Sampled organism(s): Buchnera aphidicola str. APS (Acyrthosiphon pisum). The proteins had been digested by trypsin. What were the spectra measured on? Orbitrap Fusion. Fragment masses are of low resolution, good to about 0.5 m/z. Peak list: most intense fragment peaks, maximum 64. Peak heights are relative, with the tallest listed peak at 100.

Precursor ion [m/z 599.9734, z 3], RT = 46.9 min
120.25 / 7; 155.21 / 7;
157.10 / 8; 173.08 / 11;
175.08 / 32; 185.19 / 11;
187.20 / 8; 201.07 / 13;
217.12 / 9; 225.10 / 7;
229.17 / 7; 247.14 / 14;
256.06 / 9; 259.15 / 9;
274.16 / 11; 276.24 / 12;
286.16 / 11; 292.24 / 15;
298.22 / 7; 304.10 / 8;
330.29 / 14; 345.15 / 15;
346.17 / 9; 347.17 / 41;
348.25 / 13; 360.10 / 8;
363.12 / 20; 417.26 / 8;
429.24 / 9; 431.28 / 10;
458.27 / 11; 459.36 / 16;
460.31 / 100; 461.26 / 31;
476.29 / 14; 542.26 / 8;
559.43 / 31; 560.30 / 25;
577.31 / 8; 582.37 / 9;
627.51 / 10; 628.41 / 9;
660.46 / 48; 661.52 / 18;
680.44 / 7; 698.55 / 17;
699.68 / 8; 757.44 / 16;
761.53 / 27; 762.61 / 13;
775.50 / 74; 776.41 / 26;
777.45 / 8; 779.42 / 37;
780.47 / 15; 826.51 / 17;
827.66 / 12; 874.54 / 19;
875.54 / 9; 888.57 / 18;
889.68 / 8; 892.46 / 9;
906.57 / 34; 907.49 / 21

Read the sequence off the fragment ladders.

A neutral mass of 1796.898 Da follows from the precursor at m/z 599.9734 with charge 3+.

y-ion series, C-terminus onward, starting at 19.018 (water plus a proton):
y1 175.08: +156.06 = R
y2 276.24: +101.16 = T
y3 347.17: +70.93 = A
y4 460.31: +113.14 = L/I
y5 559.43: +99.12 = V
y6 660.46: +101.03 = T
y7 775.50: +115.04 = D
y8 906.57: +131.07 = M
MH+ exceeds the last y ion by 891.34, corresponding to a gap that this step does not resolve

From the N-terminus, the b series, with one proton (1.007) as its origin:
b2 292.24: +291.23 = a mass that would fit C(+57.02) + M, or K/Q + Y
b4 476.29: +184.05 = a mass that would fit A + L/I, or P + S
b5 577.31: +101.02 = T
b7 779.42: +202.11 = a mass that would fit A + M, or D + S, or T + T
b8 892.46: +113.04 = L/I

The steps fix [291.23 Da][184.05 Da]T[202.11 Da]LMDTVLATR, where a mass stands for residues that they leave open. L = Leu or Ile.

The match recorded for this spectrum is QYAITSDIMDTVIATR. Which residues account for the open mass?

- QY: calculated 291.122, observed 291.23
- AI: calculated 184.121, observed 184.05
- SD: calculated 202.059, observed 202.11
Total: 1796.898 Da calculated, 1796.898 Da from the precursor.

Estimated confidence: very high
Peak assignments:
460.31: y4
775.50: y7
660.46: y6
347.17: y3
779.42: b7
906.57: y8
175.08: y1
559.43: y5
461.26: y4 isotope
776.41: y7 isotope
907.49: y8 isotope
661.52: y6 isotope
757.44: y7-H2O
292.24: b2
780.47: b7 isotope
476.29: b4
276.24: y2
458.27: b4-H2O
274.16: b2-H2O
259.15: y2-NH3
892.46: b8
577.31: b5
157.10: y1-H2O